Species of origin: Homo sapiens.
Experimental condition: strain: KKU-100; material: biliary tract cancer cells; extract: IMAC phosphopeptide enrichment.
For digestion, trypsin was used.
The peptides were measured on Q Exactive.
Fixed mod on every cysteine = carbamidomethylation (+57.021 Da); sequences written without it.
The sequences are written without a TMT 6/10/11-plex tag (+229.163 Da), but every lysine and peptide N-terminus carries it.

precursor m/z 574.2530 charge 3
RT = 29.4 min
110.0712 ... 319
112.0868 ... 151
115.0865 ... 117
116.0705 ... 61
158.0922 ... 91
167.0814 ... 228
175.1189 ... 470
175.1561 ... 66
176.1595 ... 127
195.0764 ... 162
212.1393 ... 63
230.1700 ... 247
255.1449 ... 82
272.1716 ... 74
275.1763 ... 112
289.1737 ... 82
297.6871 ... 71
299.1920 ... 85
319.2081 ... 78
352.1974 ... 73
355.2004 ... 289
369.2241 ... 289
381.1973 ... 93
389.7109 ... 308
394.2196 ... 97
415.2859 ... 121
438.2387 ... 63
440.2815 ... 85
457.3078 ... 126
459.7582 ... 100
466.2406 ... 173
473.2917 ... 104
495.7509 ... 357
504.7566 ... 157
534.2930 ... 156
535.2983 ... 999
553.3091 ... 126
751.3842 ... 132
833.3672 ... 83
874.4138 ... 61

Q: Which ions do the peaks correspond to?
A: 175.1189: y1 +R; 272.1716: y2 +P; 369.2241: y3 +P; 457.3078: b2 +AR; 297.6871: b3 2+ +H; 355.2004: b4 2+ +D; 158.0922: y1-NH3; 255.1449: y2-NH3; 352.1974: y3-NH3; 535.2983: y5-H3PO4; 440.2815: b2-NH3; 289.1737: b3-NH3 2+; 389.7109: b5-H3PO4 2+; 495.7509: b7-H3PO4 2+; 110.0712: immonium H; 112.0868: immonium R-NH3; 230.1700: tag ion

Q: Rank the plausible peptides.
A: ARHDS[Phospho]PDPS[Phospho]PPR
Estimated confidence: 0.99
Next best: none found

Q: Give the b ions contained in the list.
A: b2, b3 and b4.

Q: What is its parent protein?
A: BUD13 homolog (BUD13, Q9BRD0), residues 193 to 204.

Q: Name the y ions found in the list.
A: y1, y2 and y3.